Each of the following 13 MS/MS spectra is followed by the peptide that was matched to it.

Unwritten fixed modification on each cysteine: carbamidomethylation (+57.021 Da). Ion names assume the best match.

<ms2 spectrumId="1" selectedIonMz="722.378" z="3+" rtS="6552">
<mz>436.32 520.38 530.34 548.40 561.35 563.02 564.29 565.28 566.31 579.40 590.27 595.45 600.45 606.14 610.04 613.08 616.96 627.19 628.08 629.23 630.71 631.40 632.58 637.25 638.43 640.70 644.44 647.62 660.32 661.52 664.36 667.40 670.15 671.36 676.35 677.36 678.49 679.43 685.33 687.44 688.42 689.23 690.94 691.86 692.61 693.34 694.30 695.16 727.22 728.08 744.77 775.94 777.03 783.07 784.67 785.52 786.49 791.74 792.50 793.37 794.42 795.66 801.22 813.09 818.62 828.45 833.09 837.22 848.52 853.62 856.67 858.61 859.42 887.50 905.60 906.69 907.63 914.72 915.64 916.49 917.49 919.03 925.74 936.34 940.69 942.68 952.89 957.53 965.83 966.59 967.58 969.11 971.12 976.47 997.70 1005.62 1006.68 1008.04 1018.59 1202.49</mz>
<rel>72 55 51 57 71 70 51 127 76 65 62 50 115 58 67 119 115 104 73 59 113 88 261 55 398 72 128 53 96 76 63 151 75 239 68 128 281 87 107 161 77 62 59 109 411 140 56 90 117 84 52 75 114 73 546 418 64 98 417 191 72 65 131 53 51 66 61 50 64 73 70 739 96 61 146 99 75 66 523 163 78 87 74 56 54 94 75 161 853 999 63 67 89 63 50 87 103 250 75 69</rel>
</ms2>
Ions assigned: y_4+ 436.32 | y_5+ 565.28 | y_6+ 678.49 | y_7+ 792.50 | y_8+ 905.60 | y_12++ 691.86 | y_14++ 784.67 | y_15++ 858.61 | y_16++ 915.64 | y_17++ 965.83 | b_11++ 630.71 | b_12++ 687.44 | b_14++ 801.22 | b_18++ 1008.04 | b_17-H2O++ 942.68 | y_6+ isotope 679.43 | y_7+ isotope 793.37 | y_8+ isotope 906.69
Shortlist: {"AYTNFDAER(+6)DALNIETAIK(+4)": 0.99}

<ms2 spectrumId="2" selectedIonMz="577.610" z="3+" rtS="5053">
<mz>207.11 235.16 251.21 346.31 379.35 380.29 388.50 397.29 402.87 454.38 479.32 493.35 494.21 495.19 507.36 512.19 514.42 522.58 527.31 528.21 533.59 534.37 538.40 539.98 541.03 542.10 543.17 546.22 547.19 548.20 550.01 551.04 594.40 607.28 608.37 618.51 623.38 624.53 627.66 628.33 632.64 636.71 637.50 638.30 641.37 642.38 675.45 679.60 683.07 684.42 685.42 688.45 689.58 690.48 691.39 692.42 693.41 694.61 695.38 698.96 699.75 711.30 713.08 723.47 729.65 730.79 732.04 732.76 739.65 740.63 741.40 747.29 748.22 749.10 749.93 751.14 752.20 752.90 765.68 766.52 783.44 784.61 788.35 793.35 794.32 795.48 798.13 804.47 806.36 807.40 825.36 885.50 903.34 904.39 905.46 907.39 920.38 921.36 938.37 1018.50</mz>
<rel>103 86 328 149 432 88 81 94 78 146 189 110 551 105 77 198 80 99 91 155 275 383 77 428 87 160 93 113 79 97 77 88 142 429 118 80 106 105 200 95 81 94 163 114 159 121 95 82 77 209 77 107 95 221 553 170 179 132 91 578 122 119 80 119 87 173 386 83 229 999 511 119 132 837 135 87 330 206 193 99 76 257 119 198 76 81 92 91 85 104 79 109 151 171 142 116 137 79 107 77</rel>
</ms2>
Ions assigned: y_3+ 379.35 | y_4+ 494.21 | y_5+ 607.28 | y_6+ 793.35 | y_7+ 907.39 | y_7++ 454.38 | y_11++ 690.48 | y_12++ 740.63 | y_13+++ 539.98 | b_2+ 251.21 | b_6+ 711.30 | b_8+ 938.37 | b_7-H2O+ 806.36 | y_3+ isotope 380.29 | y_4+ isotope 495.19 | y_5+ isotope 608.37 | y_6+ isotope 794.32
Shortlist: {"LHTDDELNWLDHGR(+10)": 0.99}

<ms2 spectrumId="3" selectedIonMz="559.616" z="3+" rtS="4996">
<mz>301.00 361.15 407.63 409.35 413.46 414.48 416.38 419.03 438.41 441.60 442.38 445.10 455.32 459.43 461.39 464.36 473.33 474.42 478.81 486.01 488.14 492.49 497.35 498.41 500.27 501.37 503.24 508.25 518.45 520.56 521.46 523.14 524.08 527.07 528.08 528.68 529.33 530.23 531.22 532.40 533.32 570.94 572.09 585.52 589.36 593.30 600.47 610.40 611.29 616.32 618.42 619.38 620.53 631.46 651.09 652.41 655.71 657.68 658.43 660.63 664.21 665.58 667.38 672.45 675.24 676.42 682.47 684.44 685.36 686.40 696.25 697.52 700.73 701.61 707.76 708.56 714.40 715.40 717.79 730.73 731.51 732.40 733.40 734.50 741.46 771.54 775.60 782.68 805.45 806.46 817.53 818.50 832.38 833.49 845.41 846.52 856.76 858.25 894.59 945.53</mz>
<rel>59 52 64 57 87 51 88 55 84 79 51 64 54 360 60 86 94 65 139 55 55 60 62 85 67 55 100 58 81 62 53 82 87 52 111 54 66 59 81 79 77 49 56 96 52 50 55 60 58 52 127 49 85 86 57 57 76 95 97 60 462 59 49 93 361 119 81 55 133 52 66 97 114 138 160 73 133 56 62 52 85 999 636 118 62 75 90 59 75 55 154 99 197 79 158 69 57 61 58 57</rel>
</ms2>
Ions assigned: y_3+ 416.38 | y_4+ 531.22 | y_5+ 618.42 | y_6+ 675.24 | y_7+ 732.40 | y_8+ 845.41 | y_9++ 503.24 | y_11++ 620.53 | b_4+ 438.41 | b_5+ 585.52 | b_6+ 672.45 | b_7+ 832.38 | b_8+ 945.53 | b_8++ 473.33 | b_12++ 631.46 | y_5+ isotope 619.38 | y_6+ isotope 676.42 | b_7+ isotope 833.49 | y_8+ isotope 846.52
Shortlist: {"SK(+8)LTFSCLGGSDNFK(+8)": 0.99}

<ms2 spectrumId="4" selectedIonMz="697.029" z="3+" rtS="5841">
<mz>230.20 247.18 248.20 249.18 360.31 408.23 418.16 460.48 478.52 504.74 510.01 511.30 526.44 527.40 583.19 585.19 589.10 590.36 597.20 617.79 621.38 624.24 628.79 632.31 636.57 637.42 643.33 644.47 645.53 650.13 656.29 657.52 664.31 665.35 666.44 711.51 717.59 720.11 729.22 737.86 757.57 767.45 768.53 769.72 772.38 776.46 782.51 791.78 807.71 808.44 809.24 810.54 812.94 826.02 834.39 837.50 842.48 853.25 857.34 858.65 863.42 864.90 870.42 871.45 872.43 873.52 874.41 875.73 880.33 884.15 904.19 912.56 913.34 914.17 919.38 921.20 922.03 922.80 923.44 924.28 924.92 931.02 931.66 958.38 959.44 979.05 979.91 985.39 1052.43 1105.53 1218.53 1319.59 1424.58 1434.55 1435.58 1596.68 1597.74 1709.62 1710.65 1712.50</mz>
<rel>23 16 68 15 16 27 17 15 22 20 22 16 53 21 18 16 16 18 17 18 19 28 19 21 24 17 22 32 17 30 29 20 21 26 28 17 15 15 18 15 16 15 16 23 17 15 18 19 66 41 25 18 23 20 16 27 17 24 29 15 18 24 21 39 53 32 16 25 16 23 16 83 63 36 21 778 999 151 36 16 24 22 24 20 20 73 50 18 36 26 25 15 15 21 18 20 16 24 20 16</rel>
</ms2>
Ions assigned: y_2+ 248.20 | y_7+ 871.45 | y_16++ 979.05 | b_7+ 857.34 | b_9+ 1105.53 | b_10+ 1218.53 | b_12+ 1434.55 | b_15++ 921.20 | y_2-H2O+ 230.20 | b_15-H2O++ 912.56 | b_12+ isotope 1435.58
Shortlist: {"K(+4)IGDEYFTFITDCK(+4)DPK(+4)": 0.99}

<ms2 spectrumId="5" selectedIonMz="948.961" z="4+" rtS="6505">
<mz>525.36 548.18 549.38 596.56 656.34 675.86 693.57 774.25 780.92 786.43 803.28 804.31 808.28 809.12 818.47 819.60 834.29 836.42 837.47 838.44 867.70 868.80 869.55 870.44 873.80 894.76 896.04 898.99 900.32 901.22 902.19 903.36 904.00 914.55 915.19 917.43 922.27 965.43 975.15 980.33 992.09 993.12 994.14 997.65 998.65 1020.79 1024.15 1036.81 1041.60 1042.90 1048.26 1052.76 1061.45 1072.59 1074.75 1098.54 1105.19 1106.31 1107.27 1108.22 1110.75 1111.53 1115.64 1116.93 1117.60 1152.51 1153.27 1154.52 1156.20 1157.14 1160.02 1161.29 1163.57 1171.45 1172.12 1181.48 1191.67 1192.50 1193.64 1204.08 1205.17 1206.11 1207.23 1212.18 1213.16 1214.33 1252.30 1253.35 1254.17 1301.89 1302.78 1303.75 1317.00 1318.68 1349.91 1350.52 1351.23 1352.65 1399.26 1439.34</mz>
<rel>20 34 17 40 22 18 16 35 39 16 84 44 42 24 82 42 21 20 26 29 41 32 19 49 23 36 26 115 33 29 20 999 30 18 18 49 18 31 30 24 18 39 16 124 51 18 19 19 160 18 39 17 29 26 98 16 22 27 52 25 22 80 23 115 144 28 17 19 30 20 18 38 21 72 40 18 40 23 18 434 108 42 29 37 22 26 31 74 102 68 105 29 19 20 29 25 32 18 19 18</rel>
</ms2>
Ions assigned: y_7+ 818.47 | y_8+ 917.43 | y_21++ 1156.20 | y_31+++ 1116.93 | b_7+ 803.28 | b_21++ 1117.60 | b_9+ or y_28+++ 997.65 | b_7+ isotope 804.31 | y_7+ isotope 819.60
Shortlist: {"YGPQYGHPPPPPPPPEYGPHADSPVLMVYGLDQSK(+8)": 0.99}

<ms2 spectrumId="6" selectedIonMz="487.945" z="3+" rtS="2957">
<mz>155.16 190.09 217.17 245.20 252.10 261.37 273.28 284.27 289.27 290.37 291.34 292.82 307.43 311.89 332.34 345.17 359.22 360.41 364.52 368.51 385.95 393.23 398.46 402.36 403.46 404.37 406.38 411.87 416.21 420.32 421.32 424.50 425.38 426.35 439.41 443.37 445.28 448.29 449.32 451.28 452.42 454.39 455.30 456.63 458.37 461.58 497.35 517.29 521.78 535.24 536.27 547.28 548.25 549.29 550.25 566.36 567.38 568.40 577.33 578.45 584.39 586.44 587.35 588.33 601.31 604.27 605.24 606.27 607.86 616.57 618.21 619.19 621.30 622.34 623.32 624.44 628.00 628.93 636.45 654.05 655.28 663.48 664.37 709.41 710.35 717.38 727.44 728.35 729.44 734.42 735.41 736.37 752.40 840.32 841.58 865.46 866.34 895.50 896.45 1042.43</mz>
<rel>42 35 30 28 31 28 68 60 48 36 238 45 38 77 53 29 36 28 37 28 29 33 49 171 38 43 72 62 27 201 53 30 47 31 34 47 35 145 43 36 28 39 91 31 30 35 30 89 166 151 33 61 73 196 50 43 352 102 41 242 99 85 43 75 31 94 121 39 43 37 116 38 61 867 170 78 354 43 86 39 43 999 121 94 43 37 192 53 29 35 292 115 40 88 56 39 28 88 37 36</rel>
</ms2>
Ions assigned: y_1+ 155.16 | y_2+ 291.34 | y_4+ 535.24 | y_5+ 622.34 | y_6+ 735.41 | y_7+ 895.50 | y_7++ 448.29 | y_8++ 521.78 | y_9++ 578.45 | y_10++ 628.00 | y_11++ 663.48 | b_4+ 420.32 | b_5+ 567.38 | b_6+ 727.44 | b_10++ 586.44 | y_2-H2O+ 273.28 | y_4-H2O+ 517.29 | y_5-H2O+ 604.27 | y_5-NH3+ 605.24 | b_4-H2O+ 402.36 | b_5-H2O+ 549.29 | b_6-H2O+ 709.41 | b_8-H2O++ 455.30 | b_4-H2O+ isotope 403.46 | b_4+ isotope 421.32 | y_4+ isotope 536.27 | b_5-H2O+ isotope 550.25 | b_5+ isotope 568.40 | y_5-NH3+ isotope 606.27 | y_5+ isotope 623.32 | b_6+ isotope 728.35 | y_6+ isotope 736.37 | y_7+ isotope 896.45
Shortlist: {"K(+8)AVLFCLSEDK(+8)K(+8)": 0.99}

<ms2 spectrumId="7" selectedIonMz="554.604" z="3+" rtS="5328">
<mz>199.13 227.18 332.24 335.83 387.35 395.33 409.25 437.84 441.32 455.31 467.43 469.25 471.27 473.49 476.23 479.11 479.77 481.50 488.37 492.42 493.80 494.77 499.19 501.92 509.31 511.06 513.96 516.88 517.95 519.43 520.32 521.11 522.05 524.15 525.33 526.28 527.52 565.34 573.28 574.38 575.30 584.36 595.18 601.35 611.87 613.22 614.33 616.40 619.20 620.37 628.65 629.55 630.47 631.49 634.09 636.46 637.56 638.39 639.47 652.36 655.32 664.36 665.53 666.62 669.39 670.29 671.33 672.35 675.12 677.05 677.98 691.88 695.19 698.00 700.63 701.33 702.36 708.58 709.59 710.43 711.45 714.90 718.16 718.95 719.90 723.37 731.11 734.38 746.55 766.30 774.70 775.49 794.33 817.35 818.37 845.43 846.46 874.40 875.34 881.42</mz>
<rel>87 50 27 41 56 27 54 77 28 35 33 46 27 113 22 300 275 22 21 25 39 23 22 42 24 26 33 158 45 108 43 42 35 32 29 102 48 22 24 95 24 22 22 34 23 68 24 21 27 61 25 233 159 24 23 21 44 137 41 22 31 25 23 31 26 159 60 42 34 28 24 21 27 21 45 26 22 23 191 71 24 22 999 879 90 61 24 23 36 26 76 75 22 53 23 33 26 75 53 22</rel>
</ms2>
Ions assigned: y_2+ 332.24 | y_3+ 469.25 | y_4+ 526.28 | y_5+ 613.22 | y_6+ 670.29 | y_7+ 817.35 | y_8+ 874.40 | y_10++ 574.38 | y_11++ 638.39 | y_12++ 718.16 | y_12+++ 479.11 | b_2+ 227.18 | b_7+ 845.43 | y_11-H2O++ 629.55 | a_2+ 199.13 | y_12-H2O++ or y_12-NH3++ 709.59 | y_5+ isotope 614.33 | y_6+ isotope 671.33 | y_7+ isotope 818.37 | y_8+ isotope 875.34
Shortlist: {"LLCQCLGFGSGHFR(+10)": 0.99}

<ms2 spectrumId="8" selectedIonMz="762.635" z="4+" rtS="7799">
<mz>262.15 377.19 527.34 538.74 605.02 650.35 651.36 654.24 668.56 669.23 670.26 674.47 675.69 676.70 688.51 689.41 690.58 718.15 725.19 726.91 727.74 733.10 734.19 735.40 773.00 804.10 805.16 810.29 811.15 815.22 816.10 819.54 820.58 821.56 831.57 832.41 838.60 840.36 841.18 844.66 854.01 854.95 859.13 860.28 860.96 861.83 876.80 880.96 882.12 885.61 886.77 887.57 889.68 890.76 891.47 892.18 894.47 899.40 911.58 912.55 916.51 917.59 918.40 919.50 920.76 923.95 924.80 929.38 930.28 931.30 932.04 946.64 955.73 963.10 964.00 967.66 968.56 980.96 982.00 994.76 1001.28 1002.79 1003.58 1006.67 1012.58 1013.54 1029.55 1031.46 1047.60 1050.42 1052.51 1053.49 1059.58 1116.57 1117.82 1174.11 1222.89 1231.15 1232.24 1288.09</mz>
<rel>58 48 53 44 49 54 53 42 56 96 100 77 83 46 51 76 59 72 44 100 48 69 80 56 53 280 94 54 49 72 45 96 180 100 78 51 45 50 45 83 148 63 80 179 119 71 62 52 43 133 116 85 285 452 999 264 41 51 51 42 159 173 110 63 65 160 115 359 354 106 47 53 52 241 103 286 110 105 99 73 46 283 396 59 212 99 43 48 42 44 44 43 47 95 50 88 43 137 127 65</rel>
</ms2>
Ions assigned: y_5+ 670.26 | y_7+ 916.51 | y_8+ 1052.51 | y_13++ 804.10 | y_16++ 967.66 | y_17+++ 669.23 | y_18++ 1059.58 | y_19++ 1116.57 | y_20++ 1174.11 | y_21++ 1231.15 | y_22+++ 859.13 | y_23+++ 891.47 | y_24+++ 929.38 | b_2+ 262.15 | b_3+ 377.19 | b_15++ 854.01
Shortlist: {"NM(ox)DPLNDNIATLLHQSSDK(+8)FVSELWK(+8)": 0.99}

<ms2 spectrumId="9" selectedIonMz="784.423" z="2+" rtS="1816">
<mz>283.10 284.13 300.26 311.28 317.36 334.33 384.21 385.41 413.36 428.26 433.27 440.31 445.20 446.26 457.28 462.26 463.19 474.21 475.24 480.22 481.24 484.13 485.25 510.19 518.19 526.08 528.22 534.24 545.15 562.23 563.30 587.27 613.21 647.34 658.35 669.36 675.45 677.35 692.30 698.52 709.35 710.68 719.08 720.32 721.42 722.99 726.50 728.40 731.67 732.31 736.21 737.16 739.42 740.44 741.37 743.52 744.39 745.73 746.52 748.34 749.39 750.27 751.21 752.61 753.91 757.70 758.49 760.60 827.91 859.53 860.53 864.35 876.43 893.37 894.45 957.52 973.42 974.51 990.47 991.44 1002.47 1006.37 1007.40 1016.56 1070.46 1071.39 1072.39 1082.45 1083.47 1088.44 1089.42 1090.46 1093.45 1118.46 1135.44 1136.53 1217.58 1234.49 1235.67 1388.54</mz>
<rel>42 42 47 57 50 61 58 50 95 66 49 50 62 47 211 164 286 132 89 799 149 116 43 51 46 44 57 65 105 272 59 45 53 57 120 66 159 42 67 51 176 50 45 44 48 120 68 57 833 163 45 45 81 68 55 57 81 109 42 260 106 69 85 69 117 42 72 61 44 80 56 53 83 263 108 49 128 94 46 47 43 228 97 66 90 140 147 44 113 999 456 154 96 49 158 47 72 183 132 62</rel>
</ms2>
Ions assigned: y_4+ 480.22 | y_6+ 709.35 | y_8+ 893.37 | y_9+ 1006.37 | y_10+ 1135.44 | y_11+ 1234.49 | b_4+ 433.27 | b_5+ 562.23 | b_8+ 859.53 | b_9+ 973.42 | b_10+ 1088.44 | y_4-NH3+ 463.19 | y_6-NH3+ 692.30 | y_8-NH3+ 876.43 | y_10-NH3+ 1118.46 | y_11-NH3+ 1217.58 | b_5-NH3+ 545.15 | b_6-NH3+ 658.35 | b_10-H2O+ 1070.46 | b_10-NH3+ 1071.39 | a_5+ 534.24 | a_6+ 647.34 | y_4+ isotope 481.24 | b_5+ isotope 563.30 | b_8+ isotope 860.53 | y_8+ isotope 894.45 | b_9+ isotope 974.51 | y_9+ isotope 1007.40 | b_10+ isotope 1089.42 | y_10+ isotope 1136.53 | y_11+ isotope 1235.67
Shortlist: {"NGR(+6)VEIIANDQGNR(+6)": 0.99}

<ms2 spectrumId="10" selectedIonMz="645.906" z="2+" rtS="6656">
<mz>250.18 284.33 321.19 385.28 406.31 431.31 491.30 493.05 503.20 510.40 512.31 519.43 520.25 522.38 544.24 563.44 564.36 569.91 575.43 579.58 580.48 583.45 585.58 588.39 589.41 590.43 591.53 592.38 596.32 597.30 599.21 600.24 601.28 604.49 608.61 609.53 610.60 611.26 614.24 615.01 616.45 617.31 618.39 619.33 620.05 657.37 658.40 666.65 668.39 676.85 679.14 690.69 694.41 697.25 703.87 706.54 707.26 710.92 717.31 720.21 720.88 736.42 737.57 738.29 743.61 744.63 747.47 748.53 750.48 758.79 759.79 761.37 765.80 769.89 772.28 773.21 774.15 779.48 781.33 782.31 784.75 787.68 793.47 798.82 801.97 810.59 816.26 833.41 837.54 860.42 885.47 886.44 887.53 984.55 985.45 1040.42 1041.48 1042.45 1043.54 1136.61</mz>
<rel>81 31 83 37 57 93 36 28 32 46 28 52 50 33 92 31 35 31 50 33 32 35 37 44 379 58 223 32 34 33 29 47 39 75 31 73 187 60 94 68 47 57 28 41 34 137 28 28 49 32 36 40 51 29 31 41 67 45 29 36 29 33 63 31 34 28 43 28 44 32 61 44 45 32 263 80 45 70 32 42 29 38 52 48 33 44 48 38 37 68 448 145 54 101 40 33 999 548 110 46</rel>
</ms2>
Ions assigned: y_3+ 431.31 | y_4+ 544.24 | y_5+ 657.37 | y_6+ 772.28 | y_7+ 885.47 | y_8+ 984.55 | y_9+ 1041.48 | y_10++ 589.41 | b_2+ 250.18 | b_4+ 406.31 | b_5+ 519.43 | b_7+ 747.47 | b_10+ 1136.61 | b_6-NH3+ 617.31 | b_6-NH3+ isotope 618.39 | y_5+ isotope 658.40 | y_6+ isotope 773.21 | y_7+ isotope 886.44 | y_8+ isotope 985.45 | y_9+ isotope 1042.45
Shortlist: {"LK(+8)GVIDLIFEK(+8)": 0.99}

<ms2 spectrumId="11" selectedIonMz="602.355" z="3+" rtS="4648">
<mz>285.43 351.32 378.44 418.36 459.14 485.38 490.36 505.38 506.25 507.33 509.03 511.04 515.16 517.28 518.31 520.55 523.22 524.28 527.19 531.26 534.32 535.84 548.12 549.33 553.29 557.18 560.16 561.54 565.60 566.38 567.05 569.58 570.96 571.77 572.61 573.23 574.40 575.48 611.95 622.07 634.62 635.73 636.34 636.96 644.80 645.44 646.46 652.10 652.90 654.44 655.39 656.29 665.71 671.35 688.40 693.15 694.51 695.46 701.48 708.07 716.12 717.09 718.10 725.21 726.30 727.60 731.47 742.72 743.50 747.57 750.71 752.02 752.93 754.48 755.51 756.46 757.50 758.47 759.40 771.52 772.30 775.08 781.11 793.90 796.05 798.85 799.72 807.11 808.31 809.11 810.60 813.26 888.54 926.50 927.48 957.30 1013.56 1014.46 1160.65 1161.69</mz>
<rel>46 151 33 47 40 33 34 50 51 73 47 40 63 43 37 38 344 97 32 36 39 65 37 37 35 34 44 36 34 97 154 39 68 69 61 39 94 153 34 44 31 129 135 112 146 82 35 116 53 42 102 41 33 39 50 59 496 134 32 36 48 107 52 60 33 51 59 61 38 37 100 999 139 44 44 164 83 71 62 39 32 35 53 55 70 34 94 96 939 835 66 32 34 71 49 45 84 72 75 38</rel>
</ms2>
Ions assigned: y_3+ 351.32 | y_5+ 523.22 | y_6+ 655.39 | y_7+ 756.46 | y_9+ 926.50 | y_10+ 1013.56 | y_10++ 507.33 | y_11+ 1160.65 | y_12++ 644.80 | y_13++ 694.51 | y_14++ 752.02 | y_15++ 808.31 | b_5+ 517.28 | y_5-NH3+ 506.25 | b_11-H2O++ 567.05 | y_12-NH3++ or y_12-H2O++ 636.34 | y_5+ isotope 524.28 | y_6+ isotope 656.29 | y_7+ isotope 757.50 | y_9+ isotope 927.48 | y_11+ isotope 1161.69
Shortlist: {"GK(+4)LDVQFSGLTK(+4)GDAVR(+6)": 0.99}

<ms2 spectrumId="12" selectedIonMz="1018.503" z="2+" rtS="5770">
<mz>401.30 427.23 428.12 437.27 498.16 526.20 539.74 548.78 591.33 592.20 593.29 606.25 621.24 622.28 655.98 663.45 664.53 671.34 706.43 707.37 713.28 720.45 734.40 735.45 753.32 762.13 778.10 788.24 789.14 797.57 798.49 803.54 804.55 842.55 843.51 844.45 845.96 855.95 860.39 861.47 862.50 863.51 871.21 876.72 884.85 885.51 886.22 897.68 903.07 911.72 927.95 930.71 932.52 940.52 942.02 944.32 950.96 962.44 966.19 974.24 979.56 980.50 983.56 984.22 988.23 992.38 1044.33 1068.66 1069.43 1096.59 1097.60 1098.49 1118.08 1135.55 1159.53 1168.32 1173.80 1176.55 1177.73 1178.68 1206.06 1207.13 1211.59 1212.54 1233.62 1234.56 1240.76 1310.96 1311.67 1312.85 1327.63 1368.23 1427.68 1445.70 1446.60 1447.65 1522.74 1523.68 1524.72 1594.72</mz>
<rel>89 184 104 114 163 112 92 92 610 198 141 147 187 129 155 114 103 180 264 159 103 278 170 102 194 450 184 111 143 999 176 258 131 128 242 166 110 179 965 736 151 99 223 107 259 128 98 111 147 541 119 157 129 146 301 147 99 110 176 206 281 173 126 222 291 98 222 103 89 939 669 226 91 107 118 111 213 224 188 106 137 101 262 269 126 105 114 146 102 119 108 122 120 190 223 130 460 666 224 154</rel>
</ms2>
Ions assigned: y_4+ 591.33 | y_5+ 706.43 | y_6+ 803.54 | y_7+ 860.39 | y_9+ 1096.59 | y_9++ 548.78 | y_10+ 1211.59 | y_11++ 655.98 | y_13+ 1522.74 | y_13++ 762.13 | y_14++ 797.57 | y_16++ 911.72 | b_9+ 940.52 | b_11+ 1176.55 | b_12+ 1233.62 | b_14+ 1445.70 | b_14-H2O+ 1427.68 | y_4+ isotope 592.20 | y_5+ isotope 707.37 | y_6+ isotope 804.55 | y_9+ isotope 1097.60 | b_11+ isotope 1177.73 | b_12+ isotope 1234.56
Shortlist: {"VDIDAPDVDVHGPDWHLK(+8)": 0.99}

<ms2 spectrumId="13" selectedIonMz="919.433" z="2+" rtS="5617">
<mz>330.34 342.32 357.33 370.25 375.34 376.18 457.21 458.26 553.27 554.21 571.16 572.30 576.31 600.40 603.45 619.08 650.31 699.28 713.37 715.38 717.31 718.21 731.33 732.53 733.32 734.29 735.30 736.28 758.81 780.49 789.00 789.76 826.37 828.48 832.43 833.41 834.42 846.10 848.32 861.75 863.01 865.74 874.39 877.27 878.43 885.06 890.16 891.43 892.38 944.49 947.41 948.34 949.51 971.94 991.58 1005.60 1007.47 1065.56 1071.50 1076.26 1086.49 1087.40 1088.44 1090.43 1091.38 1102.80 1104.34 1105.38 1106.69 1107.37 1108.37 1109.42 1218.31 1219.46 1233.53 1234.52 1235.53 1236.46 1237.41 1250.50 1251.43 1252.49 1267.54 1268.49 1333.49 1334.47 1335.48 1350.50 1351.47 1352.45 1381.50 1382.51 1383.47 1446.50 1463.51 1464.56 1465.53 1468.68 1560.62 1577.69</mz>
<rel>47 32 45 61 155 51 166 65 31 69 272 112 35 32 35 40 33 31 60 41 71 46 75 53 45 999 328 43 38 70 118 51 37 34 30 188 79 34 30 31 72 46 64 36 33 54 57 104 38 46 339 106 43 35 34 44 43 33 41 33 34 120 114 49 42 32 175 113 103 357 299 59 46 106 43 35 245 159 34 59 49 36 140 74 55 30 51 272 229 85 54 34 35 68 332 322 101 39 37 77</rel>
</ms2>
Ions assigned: y_3+ 370.25 | y_4+ 457.21 | y_5+ 571.16 | y_6+ 734.29 | y_7+ 833.41 | y_8+ 947.41 | y_9+ 1107.37 | y_10+ 1235.53 | y_11+ 1350.50 | y_12+ 1463.51 | y_13++ 789.00 | b_3+ 375.34 | b_6+ 731.33 | b_7+ 891.43 | b_9+ 1104.34 | b_10+ 1267.54 | b_11+ 1381.50 | b_12+ 1468.68 | y_5-H2O+ 553.27 | y_6-NH3+ 717.31 | y_9-NH3+ 1090.43 | y_11-NH3+ 1333.49 | b_6-H2O+ 713.37 | b_7-NH3+ 874.39 | b_9-H2O+ 1086.49 | b_9-NH3+ 1087.40 | b_10-NH3+ 1250.50 | b_3+ isotope 376.18 | y_4+ isotope 458.26 | y_5+ isotope 572.30 | y_6+ isotope 735.30 | y_7+ isotope 834.42 | b_7+ isotope 892.38 | y_8+ isotope 948.34 | y_9-NH3+ isotope 1091.38 | b_9+ isotope 1105.38 | y_9+ isotope 1108.37 | y_10+ isotope 1236.46 | b_10-NH3+ isotope 1251.43 | b_10+ isotope 1268.49 | y_11-NH3+ isotope 1334.47 | y_11+ isotope 1351.47 | b_11+ isotope 1382.51 | y_12+ isotope 1464.56
Shortlist: {"NFILDQCNVYNSGQR(+10)": 0.99}

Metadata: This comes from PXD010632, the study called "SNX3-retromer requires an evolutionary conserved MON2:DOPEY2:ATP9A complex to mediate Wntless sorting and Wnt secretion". Species sampled: Homo sapiens. Sample details: strain: RPE-1; material: cell lysate; extract: GFP nanotrap immunoprecipitation; silac channels: GFP (light), GFP-SNX3 (medium), GFP-SNX12 (heavy). The sample was digested using trypsin. How were the spectra acquired? On LTQ Orbitrap Velos, using CID. Expect fragment mass errors of up to 0.5 m/z.